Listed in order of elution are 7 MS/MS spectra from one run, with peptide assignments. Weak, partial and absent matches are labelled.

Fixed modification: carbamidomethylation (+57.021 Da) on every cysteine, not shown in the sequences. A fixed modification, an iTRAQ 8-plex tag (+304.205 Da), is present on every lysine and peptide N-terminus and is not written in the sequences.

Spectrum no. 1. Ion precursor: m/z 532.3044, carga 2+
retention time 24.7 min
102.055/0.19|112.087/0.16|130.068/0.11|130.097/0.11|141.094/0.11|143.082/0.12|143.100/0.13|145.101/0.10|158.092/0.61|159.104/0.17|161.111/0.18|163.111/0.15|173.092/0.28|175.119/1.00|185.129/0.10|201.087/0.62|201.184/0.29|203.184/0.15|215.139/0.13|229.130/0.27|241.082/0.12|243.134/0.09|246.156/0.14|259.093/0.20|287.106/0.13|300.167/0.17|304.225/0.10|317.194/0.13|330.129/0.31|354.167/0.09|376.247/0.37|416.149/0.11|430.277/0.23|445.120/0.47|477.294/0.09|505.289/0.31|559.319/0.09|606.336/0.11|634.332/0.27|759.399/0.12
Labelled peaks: 175.12 [y1 +R], 246.16 [y2 +A], 317.19 [y3 +A], 430.28 [y4 +L], 559.32 [y5 +E], 376.25 [b1 +A], 505.29 [b2 +E], 634.33 [b3 +E], 158.09 [y1-NH3], 229.13 [y2-NH3], 300.17 [y3-NH3], 477.29 [a2], 606.34 [a3], 143.08 [int(AA)], 185.13 [int(LA)], 215.14 [int(EL-CO)], 241.08 [int(EE-H2O)], 243.13 [int(EL)], 259.09 [int(EE)], 102.06 [immonium E], 112.09 [immonium R-NH3]
Possible sequences:
1. AEELAAR	0.90
Precursor error: -3.2 ppm | Bonds covered: 6 of 6 | Precursor neutral mass: 1062.594 Da

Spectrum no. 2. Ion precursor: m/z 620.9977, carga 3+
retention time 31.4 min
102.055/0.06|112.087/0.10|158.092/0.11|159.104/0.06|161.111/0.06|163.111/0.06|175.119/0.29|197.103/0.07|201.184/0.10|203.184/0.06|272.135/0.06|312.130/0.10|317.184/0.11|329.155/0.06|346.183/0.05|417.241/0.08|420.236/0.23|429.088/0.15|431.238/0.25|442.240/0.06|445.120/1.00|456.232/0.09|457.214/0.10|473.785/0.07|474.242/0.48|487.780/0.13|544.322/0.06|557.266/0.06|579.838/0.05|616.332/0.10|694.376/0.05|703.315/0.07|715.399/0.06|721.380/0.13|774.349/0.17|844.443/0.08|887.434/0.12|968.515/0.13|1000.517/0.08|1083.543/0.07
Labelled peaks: nothing assigned
Possible sequences: no confident match
Precursor neutral mass: 1859.971 Da

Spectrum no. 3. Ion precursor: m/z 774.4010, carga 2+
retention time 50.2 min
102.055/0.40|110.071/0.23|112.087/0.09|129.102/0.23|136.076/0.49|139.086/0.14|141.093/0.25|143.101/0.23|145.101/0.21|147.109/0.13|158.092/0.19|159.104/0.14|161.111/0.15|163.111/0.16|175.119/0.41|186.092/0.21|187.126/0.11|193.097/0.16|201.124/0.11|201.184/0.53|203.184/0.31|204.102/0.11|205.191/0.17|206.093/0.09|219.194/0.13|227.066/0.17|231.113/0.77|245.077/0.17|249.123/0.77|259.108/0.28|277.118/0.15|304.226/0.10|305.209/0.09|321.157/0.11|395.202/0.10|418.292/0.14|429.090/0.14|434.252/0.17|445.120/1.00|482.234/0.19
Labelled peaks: nothing assigned
Possible sequences: no peptide assigned
Precursor neutral mass: 1546.787 Da

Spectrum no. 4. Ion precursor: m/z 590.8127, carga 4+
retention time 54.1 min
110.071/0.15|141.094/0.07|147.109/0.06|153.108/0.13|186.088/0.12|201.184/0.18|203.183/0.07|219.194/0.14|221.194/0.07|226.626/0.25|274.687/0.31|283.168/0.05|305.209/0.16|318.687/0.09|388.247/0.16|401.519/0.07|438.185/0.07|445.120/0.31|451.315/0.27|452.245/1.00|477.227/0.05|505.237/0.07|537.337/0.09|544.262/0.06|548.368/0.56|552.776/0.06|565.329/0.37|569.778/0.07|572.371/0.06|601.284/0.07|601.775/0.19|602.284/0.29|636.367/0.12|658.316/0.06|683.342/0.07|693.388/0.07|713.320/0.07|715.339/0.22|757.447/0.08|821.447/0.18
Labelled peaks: nothing assigned
Possible sequences: unassigned
Precursor neutral mass: 2359.222 Da

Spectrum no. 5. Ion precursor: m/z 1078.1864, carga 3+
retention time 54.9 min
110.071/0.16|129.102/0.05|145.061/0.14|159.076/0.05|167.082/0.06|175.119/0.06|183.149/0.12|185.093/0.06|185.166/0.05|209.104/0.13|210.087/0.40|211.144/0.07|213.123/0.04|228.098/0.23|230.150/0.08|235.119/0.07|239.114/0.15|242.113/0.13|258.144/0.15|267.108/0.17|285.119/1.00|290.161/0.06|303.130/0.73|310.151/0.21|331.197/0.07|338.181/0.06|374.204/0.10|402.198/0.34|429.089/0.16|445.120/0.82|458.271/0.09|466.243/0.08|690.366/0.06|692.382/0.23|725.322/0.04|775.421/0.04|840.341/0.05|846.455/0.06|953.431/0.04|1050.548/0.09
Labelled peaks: nothing assigned
Possible sequences: unassigned
Precursor neutral mass: 3231.537 Da

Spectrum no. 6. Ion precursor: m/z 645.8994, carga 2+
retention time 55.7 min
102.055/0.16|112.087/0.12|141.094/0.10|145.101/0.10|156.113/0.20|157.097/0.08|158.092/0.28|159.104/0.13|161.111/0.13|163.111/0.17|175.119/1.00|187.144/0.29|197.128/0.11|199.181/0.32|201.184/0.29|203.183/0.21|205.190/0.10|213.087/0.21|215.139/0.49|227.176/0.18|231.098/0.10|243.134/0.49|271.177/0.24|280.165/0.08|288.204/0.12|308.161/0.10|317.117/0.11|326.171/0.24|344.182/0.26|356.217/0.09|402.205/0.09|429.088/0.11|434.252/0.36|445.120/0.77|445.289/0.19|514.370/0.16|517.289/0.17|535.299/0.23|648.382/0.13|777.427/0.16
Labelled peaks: 175.12 [y1 +R], 288.20 [y2 +L], 514.37 [y4 +IL], 434.25 [b1 +E], 535.30 [b2 +T], 648.38 [b3 +L], 777.43 [b4 +E], 158.09 [y1-NH3], 271.18 [y2-NH3], 517.29 [b2-H2O], 326.17 [int(TLE-H2O)], 344.18 [int(TLE)], 356.22 [int(LEI)], 102.06 [immonium E], 112.09 [immonium R-NH3]
Possible sequences:
1. ETLEILLR	0.95
Precursor error: -1.5 ppm | Bonds covered: 6 of 7 | Precursor neutral mass: 1289.784 Da

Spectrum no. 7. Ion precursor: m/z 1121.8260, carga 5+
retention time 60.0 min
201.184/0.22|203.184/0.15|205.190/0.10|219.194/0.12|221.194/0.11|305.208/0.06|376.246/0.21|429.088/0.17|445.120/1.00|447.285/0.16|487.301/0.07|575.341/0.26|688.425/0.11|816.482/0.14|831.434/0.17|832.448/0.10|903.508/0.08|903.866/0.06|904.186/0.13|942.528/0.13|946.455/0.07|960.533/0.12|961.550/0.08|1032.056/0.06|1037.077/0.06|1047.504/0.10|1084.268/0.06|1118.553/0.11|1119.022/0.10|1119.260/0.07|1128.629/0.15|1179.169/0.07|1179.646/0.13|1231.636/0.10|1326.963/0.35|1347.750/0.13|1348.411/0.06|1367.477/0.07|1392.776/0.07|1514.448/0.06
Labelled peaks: nothing assigned
Possible sequences: not identified
Precursor neutral mass: 5604.094 Da

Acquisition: The sample analysed here came from Rattus rattus. Experimental condition: material: INS-1E insulinoma cells; strain: INS-1E. Digest: trypsin. The spectra come from LTQ Orbitrap Velos, and fragmentation was by HCD.